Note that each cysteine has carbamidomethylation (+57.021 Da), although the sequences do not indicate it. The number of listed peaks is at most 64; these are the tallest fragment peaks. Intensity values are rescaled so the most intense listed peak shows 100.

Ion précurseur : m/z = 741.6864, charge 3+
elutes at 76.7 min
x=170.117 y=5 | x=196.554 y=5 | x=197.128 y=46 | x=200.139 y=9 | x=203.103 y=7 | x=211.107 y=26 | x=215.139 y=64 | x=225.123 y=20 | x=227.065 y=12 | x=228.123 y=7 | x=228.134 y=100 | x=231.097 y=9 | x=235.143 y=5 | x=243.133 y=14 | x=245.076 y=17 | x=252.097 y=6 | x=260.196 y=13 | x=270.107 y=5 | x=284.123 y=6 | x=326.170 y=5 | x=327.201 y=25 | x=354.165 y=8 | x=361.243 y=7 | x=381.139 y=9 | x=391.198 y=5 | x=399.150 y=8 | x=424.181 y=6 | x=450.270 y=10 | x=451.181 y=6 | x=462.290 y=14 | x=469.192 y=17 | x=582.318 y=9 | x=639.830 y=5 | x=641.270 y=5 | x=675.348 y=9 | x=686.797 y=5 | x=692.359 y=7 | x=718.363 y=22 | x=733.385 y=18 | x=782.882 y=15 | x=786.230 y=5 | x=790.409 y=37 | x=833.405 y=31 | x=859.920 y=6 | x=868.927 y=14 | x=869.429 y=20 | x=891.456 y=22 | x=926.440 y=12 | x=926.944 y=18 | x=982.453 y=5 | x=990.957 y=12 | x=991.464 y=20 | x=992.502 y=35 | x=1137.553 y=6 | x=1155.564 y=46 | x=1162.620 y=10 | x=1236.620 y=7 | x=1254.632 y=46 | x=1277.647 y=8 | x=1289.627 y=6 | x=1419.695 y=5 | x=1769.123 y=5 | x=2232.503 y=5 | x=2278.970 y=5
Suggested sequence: ELEDATESADAMNREVTTLK (confidence 99%)
Molecular formula: C90H151N25O38S; Monoisotopic mass: 2222.0373 Da; Matched intensity: 36%; Backbone bonds with an ion: 11 of 19; Organism: Sparus aurata; Residues whose order the peaks leave open: E1-L2, S8-A9, A11-V16, L19-K20
Matched peaks: y2+ 260.196, y3+ 361.243, y4+ 462.290, y10+ 1162.620, y11+ 1277.647, y13++ 718.363, y14++ 782.882, y15++ 833.405, y16++ 868.927, y17++ 926.440, y18++ 990.957, b2+ 243.133, y16-H2O++ 859.920, y18-NH3++ 982.453, b2-H2O+ 225.123, b3-H2O+ 354.165, b4-H2O+ 469.192, b6-H2O+ 641.270, a2+ 215.139, y16++ 13C 869.429, y17++ 13C 926.944, y18++ 13C 991.464
Apparently also in the isolation window: VQVYTTGPGEFGVK/2 at m/z 741.39, with b2+ 228.134, b3+ 327.201, y4+ 450.270, b6+ 692.359, y7+ 733.385, y8+ 790.409, y9+ 891.456, y10+ 992.502, y11+ 1155.564, y12+ 1254.632

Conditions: The biological source of the sample is Sparus aurata. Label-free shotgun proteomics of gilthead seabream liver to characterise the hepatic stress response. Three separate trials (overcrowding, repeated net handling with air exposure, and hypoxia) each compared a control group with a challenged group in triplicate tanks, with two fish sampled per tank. Liver proteins extracted in urea/thiourea/CHAPS, cleaned up, SP3 digestion with Trypsin/LysC; 500 ng peptides on nanoLC (50 cm C18 EASY-Spray) coupled to Q Exactive, positive-mode DDA top-10 HCD, label-free. Experimental condition: material: liver; trial: overcrowding; time: 54 days. Protein digestion was performed with trypsin. Mass spectrometer used: Q Exactive.